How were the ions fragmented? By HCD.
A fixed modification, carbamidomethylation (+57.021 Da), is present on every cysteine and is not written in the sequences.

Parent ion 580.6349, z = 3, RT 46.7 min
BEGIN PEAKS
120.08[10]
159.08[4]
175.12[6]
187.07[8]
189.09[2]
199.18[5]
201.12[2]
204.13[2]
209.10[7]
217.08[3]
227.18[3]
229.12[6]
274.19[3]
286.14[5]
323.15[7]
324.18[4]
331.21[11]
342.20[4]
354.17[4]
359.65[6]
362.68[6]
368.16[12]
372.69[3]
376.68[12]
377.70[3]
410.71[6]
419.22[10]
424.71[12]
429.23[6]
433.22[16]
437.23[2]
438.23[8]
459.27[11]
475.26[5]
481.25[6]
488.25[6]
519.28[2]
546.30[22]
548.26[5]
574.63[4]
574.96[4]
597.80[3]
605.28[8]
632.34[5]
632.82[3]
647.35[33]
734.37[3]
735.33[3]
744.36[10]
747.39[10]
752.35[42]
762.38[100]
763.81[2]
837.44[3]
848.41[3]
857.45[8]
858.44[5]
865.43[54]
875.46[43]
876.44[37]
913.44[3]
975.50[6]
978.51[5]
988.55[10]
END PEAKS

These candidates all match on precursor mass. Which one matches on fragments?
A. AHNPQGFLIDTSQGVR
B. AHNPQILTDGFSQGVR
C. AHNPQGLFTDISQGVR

(A)
Matched fragment ions of the b and y series: 21 for A, 12 for B and 14 for C.

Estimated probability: 99%
Peaks accounted for:
762.38: y7
865.43: b8
875.46: y8
752.35: b7
647.35: y6
546.30: y5
433.22: b8 2+
424.71: b8-NH3 2+
376.68: b7 2+
368.16: b7-NH3 2+
331.21: y3
459.27: y4
988.55: y9
120.08: imm F
744.36: y7-H2O
438.23: y8 2+
605.28: b6
857.45: y8-H2O
323.15: b3
209.10: b2
429.23: y8-H2O 2+
229.12: int. ID
175.12: y1
481.25: b9-NH3 2+
548.26: b5
978.51: b9
858.44: y8-NH3
199.18: int. LI-CO
574.96: prec-NH3 3+
342.20: int. LID
324.18: y6 2+
574.63: prec-H2O 3+
597.80: b11 2+
848.41: b8-NH3
735.33: b7-NH3
217.08: int. DT
372.69: y7-H2O 2+
227.18: int. LI
837.44: a8
274.19: y2
201.12: int. ID-CO
189.09: int. TS